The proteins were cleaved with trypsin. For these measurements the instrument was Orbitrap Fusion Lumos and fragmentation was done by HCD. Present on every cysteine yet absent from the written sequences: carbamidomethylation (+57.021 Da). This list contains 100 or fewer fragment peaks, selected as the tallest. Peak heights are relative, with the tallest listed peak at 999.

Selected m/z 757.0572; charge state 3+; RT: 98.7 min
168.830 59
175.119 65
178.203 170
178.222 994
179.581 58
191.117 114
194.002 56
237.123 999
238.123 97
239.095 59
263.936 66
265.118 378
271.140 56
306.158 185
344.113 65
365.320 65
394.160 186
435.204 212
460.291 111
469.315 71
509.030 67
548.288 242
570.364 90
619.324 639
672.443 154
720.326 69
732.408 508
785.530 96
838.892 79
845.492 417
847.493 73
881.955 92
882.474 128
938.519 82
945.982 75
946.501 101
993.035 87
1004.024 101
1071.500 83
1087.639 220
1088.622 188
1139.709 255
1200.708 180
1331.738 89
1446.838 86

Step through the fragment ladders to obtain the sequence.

The precursor is at m/z 757.0572, its charge is 3+, and its neutral mass is 2268.150 Da.

Start at 19.018 (water plus a proton) and follow the y series from the C-terminus:
y1 175.119: +156.101 = R
y2 306.158: +131.039 = M
y3 435.204: +129.046 = E
y4 548.288: +113.084 = L/I
y5 619.324: +71.036 = A
y6 732.408: +113.084 = L/I
y7 845.492: +113.084 = L/I
y(n) 1087.639: +242.147 = possibly K + N (order not shown)
y(n) 1200.708: +113.069 = L/I
y(n) 1331.738: +131.030 = M
Whole peptide (MH+) minus the last y ion: 937.42 = an unread stretch

In the b series, reading runs from the N-terminus and begins at a proton (1.007):
b2 265.118: +264.111 = possibly T + Y (order not shown)
b3 394.160: +129.042 = E

The complement of y 1331.738 lies 544.27 from b 394.160: an unread stretch

From these steps alone: <gap 264.111>E<gap 544.27>ML<gap 242.147>LLALEMR. L is written for L/I.

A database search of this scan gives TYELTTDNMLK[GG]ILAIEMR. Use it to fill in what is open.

The gap of 264.111 is TY, calculated 264.111.
The gap of 544.27 is LTTDN, calculated 544.249.
The gap of 242.147 is K[GG], calculated 242.138.
Whole peptide: calculated 2268.149 Da, measured 2268.150.

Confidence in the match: 0.99
Matched peaks: 175.119 [y1], 237.123 [a2], 265.118 [b2], 306.158 [y2], 394.160 [b3], 435.204 [y3], 469.315 [int(LK[GG]I)], 548.288 [y4], 619.324 [y5], 732.408 [y6], 845.492 [y7], 881.955 [y14++], 938.519 [y15++], 1087.639 [y8], 1200.708 [y9], 1331.738 [y10]